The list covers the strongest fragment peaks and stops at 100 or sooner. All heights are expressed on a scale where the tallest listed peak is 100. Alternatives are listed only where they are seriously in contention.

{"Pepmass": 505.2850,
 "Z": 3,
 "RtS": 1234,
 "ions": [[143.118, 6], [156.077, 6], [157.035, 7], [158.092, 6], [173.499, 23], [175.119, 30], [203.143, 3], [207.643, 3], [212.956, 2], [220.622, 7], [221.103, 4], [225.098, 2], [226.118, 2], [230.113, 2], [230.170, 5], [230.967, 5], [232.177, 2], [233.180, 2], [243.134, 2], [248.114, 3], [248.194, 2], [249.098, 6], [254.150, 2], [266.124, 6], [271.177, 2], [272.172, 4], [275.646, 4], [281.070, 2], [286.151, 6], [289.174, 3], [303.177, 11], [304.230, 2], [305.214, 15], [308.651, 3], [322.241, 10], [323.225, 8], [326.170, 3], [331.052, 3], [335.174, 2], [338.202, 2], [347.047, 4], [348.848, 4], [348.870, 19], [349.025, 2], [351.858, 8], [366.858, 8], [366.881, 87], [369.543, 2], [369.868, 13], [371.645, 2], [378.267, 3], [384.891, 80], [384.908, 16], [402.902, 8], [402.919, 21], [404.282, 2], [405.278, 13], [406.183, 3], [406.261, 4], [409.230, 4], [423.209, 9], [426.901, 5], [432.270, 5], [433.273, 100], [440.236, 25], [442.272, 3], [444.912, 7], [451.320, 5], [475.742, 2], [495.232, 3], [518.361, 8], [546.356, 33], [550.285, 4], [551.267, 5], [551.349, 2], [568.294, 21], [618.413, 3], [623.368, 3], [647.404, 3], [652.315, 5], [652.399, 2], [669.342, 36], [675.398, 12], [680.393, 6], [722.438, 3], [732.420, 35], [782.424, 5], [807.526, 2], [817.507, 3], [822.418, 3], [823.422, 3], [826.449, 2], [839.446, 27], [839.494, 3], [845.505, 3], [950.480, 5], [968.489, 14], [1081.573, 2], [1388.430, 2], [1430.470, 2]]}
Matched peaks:
y1 175.12
y2 303.18
y3 440.24
y3^2 220.62
y4 568.29
y5 669.34
y5^2 335.17
y6 782.42
y7 839.45
y8 968.49
y9 1081.57
b1 433.27
b2 546.36
b3 675.40
b4 732.42
b5 845.51
y1-17 158.09
y2-17 286.15
y3-17 423.21
y4-18 550.29
y4-17 551.27
y5-17 652.32
y5-18^2 326.17
y7-17 822.42
y8-18 950.48
y8-18^2 475.74
a1 405.28
a2 518.36
a3 647.40
a5 817.51
internal TQ 230.11
internal IE 243.13
internal QH 266.12
internal TQHQ 495.23
whole tag 305.21
y7-17 isotope 823.42
Peptide call: (+304.21)-QIEGLTQHQR
Reliability: very high
Modified residues: a TMTpro tag on the N-terminus; Formula: C58[13C]7H109N19[15N]2O20; Precursor error: -0.1 ppm; Share of listed intensity explained: 50%; Cleavages seen: 9 of 9; Residues whose order the peaks leave open: none

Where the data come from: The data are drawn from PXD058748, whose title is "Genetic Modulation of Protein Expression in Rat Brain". The biological material was derived from Rattus norvegicus. Experimental condition: material: whole brain. Protein digestion was performed with trypsin. MS instrument: Orbitrap Fusion | fragmentation: HCD.